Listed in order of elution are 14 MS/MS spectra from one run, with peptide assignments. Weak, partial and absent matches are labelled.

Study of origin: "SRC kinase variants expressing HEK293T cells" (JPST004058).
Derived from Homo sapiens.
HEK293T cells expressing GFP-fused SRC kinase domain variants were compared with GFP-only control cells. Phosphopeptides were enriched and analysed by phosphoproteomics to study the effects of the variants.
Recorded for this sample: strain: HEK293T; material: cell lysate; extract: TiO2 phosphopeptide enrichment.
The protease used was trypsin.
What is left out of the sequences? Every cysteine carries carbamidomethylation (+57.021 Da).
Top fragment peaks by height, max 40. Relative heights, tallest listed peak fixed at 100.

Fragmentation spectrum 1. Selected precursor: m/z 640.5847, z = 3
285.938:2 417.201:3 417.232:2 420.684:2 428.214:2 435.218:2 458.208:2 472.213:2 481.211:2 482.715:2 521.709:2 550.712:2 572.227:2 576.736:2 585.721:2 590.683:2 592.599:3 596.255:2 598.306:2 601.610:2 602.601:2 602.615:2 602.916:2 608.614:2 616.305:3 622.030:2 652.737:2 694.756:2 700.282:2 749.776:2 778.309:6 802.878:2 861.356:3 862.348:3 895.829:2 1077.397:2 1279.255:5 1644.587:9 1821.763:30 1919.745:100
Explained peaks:
  778.31 y6
  616.31 b5
  481.21 b8^2+ +ESE
  1644.59 b13
  861.36 y7-H3PO4
  472.21 b8-H2O^2+
  749.78 b12-NH3^2+
  1919.75 p
Candidate: KRSEDESET(+79.97)EDEEEK - 45%; alternatively KRSEDES(+79.97)ETEDEEEK - 40%
These differ only in where the modification sits.
Protein's organism: Homo sapiens

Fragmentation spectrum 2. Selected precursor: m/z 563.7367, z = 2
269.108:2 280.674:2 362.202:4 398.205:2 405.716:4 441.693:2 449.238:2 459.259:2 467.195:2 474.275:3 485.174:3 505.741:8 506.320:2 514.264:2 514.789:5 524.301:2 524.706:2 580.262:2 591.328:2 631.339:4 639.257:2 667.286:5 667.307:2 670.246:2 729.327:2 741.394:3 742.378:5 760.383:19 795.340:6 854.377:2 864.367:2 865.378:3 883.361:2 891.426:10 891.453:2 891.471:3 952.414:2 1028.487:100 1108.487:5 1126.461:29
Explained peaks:
  362.20 y3 +QSK
  449.24 y4 +S
  729.33 y6 +S(+79.97)L
  269.11 b2 +HM
  631.34 y6-H3PO4
  760.38 y7-H3PO4
  891.43 y8-H3PO4
  580.26 b5-H3PO4
  667.29 b6-H3PO4
  795.34 b7-H3PO4
  441.69 b8-H3PO4^2+
  1126.46 p
Candidate: HMES(+79.97)LSQSK - 75%; alternatively HMESLS(+79.97)QSK - 25%
These differ only in where the modification sits.
Protein's organism: Homo sapiens

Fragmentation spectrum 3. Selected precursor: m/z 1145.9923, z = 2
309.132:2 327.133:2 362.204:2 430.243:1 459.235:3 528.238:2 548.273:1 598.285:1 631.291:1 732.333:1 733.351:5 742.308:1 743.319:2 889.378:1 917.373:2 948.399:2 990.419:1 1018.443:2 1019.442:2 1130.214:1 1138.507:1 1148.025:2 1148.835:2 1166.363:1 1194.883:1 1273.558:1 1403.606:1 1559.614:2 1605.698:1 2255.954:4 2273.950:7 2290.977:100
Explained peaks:
  362.20 y3 +TNK
  548.27 y5 +GE
  733.35 y7 +GQ
  1273.56 y12
  917.37 y17^2+
  889.38 b8
  327.13 b3-H2O
  742.31 b7-H2O
  2290.98 p
Candidate: EQSICAAEEQPAEDGQGETNK - 90%
Modifications: only the fixed ones
Mass error: +2.0 ppm
Bonds covered: 6 of 20
Protein's organism: Homo sapiens

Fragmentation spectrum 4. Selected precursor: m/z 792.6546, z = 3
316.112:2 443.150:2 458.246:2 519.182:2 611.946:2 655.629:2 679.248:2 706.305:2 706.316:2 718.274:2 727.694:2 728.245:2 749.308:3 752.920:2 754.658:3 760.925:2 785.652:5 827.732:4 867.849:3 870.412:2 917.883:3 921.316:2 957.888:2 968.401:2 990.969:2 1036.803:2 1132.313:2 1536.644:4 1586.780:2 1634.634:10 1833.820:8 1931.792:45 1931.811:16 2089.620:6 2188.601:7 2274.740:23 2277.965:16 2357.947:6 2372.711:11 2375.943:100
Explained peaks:
  1634.63 y13
  1931.79 y16 +PTV
  316.11 b3 +EGE
  917.88 b16^2+
  1536.64 y13-H3PO4
  1833.82 y16-H3PO4
  957.89 y16-NH3^2+
  2375.94 p
Candidate: EGEEPTVYSDEEEPKDES(+79.97)AR - 50%; alternatively EGEEPTVYS(+79.97)DEEEPKDESAR - 10%
These differ only in where the modification sits.

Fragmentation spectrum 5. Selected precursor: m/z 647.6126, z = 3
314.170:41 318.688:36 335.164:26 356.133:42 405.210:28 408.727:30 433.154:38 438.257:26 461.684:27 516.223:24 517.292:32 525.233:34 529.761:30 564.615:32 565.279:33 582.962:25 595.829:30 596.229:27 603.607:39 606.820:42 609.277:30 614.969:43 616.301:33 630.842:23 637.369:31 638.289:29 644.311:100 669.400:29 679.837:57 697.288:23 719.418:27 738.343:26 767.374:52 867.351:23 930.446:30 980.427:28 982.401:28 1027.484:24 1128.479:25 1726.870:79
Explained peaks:
  318.69 y5^2+
  930.45 y7 +LT(+79.97)
  529.76 y9^2+ +GA
  565.28 y10^2+ +A
  644.31 y12^2+ +GT
  679.84 y13^2+ +A
  630.84 y13-H3PO4^2+
Candidate: QAS(+79.97)TDAGTAGALT(+79.97)PQHVR - 70%; alternatively QAST(+79.97)DAGTAGALT(+79.97)PQHVR - 20%
These differ only in where the modification sits.
Protein's organism: Homo sapiens

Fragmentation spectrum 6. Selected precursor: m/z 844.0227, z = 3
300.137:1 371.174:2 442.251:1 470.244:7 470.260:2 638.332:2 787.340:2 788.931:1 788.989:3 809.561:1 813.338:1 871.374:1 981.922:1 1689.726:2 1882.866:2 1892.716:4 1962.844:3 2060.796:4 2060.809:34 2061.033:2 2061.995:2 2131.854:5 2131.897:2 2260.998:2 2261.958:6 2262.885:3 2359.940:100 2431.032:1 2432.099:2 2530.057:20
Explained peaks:
  1892.72 y17
  2060.81 y19 +PA
  2131.85 y20 +A
  2262.89 y21 +M
  2359.94 y22 +P
  470.24 b5
  638.33 b7 +PA
  1962.84 y19-H3PO4
  981.92 y19-H3PO4^2+
  2261.96 y22-H3PO4
  442.25 a5
  2530.06 p
  300.14 int PMA
  371.17 int MAPA
Candidate: AVPMAPAPAS(+79.97)PGSSNDSSARS(+79.97)QER - 10%; alternatively AVPMAPAPAS(+79.97)PGSSNDSS(+79.97)ARSQER - 5%; alternatively AVPMAPAPAS(+79.97)PGSSNDS(+79.97)SARSQER - 5%; alternatively AVPMAPAPAS(+79.97)PGSS(+79.97)NDSSARSQER - 5%
These differ only in where the modification sits.

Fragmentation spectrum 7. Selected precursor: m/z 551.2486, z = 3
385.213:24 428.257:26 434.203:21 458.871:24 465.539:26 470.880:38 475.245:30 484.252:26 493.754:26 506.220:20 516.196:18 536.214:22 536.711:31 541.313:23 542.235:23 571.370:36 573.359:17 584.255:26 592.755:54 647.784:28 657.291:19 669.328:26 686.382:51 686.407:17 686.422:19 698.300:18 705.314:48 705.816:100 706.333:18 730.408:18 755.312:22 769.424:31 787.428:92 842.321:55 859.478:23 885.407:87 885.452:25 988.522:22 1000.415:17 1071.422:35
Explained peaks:
  842.32 y6
  1071.42 y9 +ASA
  536.21 y9^2+
  592.76 y10^2+ +I
  705.31 y12^2+ +PQ
  647.78 y11-H2O^2+
Candidate: LEPQIASASEY(+79.97)AHR - 85%
Modifications: phosphorylation on Y11
Mass error: -9.9 ppm
Bonds covered: 4 of 13
Protein's organism: Homo sapiens

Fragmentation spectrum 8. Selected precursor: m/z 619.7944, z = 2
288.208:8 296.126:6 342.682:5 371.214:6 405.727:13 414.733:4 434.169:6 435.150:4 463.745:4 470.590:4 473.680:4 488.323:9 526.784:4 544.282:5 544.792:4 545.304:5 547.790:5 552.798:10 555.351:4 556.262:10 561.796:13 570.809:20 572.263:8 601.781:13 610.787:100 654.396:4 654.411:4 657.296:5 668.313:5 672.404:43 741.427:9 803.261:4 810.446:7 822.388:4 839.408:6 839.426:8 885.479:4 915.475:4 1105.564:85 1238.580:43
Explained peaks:
  288.21 y2 +IR
  488.32 y4 +SI
  672.40 y6 +PS
  839.41 y7 +S(+79.97)
  654.40 y6-H2O
  741.43 y7-H3PO4
  822.39 y7-NH3
  371.21 y7-H3PO4^2+
  414.73 y8-H3PO4^2+
  915.48 y9-H3PO4
  296.13 b3-NH3
  570.81 p-H3PO4^2+
  610.79 p-H2O^2+
  1238.58 p
Candidate: QPSSS(+79.97)PSSIIR - 99%
Modifications: phosphorylation on S5
Mass error: +3.1 ppm
Bonds covered: 4 of 10
Protein's organism: Homo sapiens

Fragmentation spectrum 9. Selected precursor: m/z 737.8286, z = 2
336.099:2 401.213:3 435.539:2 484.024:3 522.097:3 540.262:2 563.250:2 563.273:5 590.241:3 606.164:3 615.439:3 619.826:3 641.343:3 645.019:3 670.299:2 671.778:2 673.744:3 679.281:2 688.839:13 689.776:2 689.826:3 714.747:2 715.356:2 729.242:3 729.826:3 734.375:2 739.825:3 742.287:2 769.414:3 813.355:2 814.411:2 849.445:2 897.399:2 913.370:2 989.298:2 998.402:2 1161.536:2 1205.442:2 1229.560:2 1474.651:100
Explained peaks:
  563.27 y5
  742.29 b6
  715.36 y7-H2O
  1161.54 y11-H3PO4
  814.41 b8-H3PO4
  688.84 p-H3PO4^2+
  1474.65 p
Candidate: SKS(+79.97)MDLGIADETK - 50%; alternatively S(+79.97)KSMDLGIADETK - 35%
These differ only in where the modification sits.
Protein's organism: Homo sapiens

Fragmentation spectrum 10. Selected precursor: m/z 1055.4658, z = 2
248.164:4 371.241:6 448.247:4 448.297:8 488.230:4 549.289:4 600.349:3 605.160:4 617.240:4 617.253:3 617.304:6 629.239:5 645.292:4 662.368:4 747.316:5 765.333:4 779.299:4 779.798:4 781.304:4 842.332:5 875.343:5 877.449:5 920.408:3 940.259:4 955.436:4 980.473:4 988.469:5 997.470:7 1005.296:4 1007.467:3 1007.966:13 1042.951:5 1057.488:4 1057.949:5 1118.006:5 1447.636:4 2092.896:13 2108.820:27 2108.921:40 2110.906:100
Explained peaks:
  248.16 y2 +TK
  448.25 y4 +AE
  549.29 y5 +T
  662.37 y6 +L
  877.45 y8 +QS
  1447.64 y13
  645.29 b6-H2O
Candidate: TTMESISNTS(+79.97)TQSLTAETK - 30%; alternatively TTMESISNT(+79.97)STQSLTAETK - 25%; alternatively TTMESISNTST(+79.97)QSLTAETK - 15%; alternatively TTMESIS(+79.97)NTSTQSLTAETK - 10%
These differ only in where the modification sits.
Protein's organism: Homo sapiens

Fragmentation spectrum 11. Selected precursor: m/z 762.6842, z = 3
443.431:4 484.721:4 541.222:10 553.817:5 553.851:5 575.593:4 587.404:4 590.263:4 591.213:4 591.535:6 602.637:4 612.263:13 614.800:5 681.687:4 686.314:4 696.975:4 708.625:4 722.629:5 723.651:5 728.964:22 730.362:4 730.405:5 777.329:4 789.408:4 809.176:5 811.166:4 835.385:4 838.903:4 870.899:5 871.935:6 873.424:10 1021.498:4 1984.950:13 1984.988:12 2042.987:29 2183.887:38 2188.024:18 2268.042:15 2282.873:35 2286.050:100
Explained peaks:
  873.42 y17^2+
  1984.95 y20 +PAA
  1021.50 y21^2+ +G
  541.22 b6
  612.26 b7 +A
  2286.05 p
Candidate: DEGPAAAGDGLGRPLGPT(+79.97)PSQSR - 30%; alternatively DEGPAAAGDGLGRPLGPTPSQS(+79.97)R - 15%; alternatively DEGPAAAGDGLGRPLGPTPS(+79.97)QSR - 15%
These differ only in where the modification sits.

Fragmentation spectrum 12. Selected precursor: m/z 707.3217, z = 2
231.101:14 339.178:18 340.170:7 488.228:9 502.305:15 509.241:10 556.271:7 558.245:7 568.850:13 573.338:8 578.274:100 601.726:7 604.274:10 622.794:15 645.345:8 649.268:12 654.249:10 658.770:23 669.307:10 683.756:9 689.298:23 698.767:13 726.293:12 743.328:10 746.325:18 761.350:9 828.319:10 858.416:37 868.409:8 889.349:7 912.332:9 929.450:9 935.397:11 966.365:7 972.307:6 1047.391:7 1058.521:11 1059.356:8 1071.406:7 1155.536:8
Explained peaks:
  502.31 y5
  858.42 y7 +LY(+79.97)
  929.45 y8 +A
  1155.54 y10 +PE
  578.27 y10^2+
  669.31 b6
  912.33 b7 +Y(+79.97)
  231.10 a2
  654.25 int PEALY(+79.97)
Candidate: EEPEALY(+79.97)AAVNK - 90%
Modifications: phosphorylation on Y7
Mass error: +4.5 ppm
Bonds covered: 5 of 11
Protein's organism: Homo sapiens

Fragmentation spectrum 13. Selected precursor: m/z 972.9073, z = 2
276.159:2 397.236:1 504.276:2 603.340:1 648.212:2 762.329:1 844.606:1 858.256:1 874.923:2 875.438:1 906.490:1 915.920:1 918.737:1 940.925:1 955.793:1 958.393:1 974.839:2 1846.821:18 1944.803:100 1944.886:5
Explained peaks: no assignments
Candidate: no confident match

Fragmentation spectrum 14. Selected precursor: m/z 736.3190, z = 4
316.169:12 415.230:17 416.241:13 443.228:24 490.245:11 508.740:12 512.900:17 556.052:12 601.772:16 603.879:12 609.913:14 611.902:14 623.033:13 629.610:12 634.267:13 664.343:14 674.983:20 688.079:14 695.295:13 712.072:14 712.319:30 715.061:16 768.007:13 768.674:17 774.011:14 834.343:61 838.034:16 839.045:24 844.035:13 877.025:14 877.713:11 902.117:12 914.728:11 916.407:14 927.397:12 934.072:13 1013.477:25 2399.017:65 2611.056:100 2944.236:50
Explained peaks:
  664.34 y6
  916.41 y8 +HD
  1013.48 y9 +P
  443.23 b5
  2611.06 y22-NH3
  415.23 a5
Candidate: SGGLQT(+79.97)PECLSREGS(+79.97)PIPHDPEFGSK - 40%; alternatively SGGLQTPECLS(+79.97)REGS(+79.97)PIPHDPEFGSK - 10%; alternatively SGGLQT(+79.97)PECLS(+79.97)REGSPIPHDPEFGSK - 5%
These differ only in where the modification sits.